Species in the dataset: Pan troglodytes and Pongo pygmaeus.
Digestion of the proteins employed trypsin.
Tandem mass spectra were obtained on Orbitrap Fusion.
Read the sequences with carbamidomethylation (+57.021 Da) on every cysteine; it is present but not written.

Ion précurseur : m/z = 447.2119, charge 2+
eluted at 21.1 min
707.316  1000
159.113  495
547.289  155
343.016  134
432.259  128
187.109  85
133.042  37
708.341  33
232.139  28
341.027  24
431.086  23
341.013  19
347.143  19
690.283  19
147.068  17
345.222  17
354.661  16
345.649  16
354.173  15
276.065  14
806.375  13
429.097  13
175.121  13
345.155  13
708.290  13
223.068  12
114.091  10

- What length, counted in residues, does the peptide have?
  It has 8 residues.

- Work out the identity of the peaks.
  175.12 = y1 +R, 232.14 = y2 +G, 345.22 = y3 +L, 432.26 = y4 +S, 547.29 = y5 +D, 707.32 = y6 +C, 806.38 = y7 +V, 187.11 = b2 +SV, 347.14 = b3 +C, 690.28 = y6-NH3, 345.16 = y6-H2O++, 345.65 = y6-NH3++, 159.11 = a2, 276.07 = internal-CD, 133.04 = immonium C(cam)

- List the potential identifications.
  SVCDSLGR (99%)